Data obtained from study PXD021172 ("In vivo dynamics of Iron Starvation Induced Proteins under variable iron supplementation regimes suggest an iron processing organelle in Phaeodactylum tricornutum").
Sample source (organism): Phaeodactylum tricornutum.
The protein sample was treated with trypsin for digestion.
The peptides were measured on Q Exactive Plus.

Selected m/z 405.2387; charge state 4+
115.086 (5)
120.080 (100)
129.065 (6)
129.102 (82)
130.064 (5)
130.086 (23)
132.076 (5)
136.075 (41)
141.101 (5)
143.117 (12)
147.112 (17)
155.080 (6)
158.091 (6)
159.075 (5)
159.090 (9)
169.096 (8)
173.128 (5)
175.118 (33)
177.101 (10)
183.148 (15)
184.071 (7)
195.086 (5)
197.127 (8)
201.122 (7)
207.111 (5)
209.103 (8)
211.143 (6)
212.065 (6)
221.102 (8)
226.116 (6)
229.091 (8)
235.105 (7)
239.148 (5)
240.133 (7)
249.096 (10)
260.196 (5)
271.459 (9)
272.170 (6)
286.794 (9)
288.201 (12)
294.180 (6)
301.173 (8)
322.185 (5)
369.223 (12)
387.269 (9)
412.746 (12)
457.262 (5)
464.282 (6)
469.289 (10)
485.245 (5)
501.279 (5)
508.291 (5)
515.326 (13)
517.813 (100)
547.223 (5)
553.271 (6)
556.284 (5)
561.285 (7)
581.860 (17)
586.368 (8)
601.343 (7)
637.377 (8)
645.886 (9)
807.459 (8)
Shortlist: {"VNNQKPIWLRPPR": "very high"}
Modified residues: none; Monoisotopic mass: 1616.9263 Da; Intensity explained: 29%; Bonds covered: 8 of 12; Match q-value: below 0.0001; Organism: Phaeodactylum tricornutum; Residues the ladder does not order: V1-N3, W8-R10
Assigned peaks: 175.12 (y1) | 272.17 (y2) | 369.22 (y3) | 412.75 (y6(2+)) | 469.29 (y7(2+)) | 517.81 (y8(2+)) | 581.86 (y9(2+)) | 645.89 (y10(2+)) | 158.09 (y1-NH3) | 508.29 (y4-NH3) | 807.46 (y6-NH3) | 637.38 (y10-NH3(2+)) | 485.25 (int. NNQK) | 159.09 (imm. W)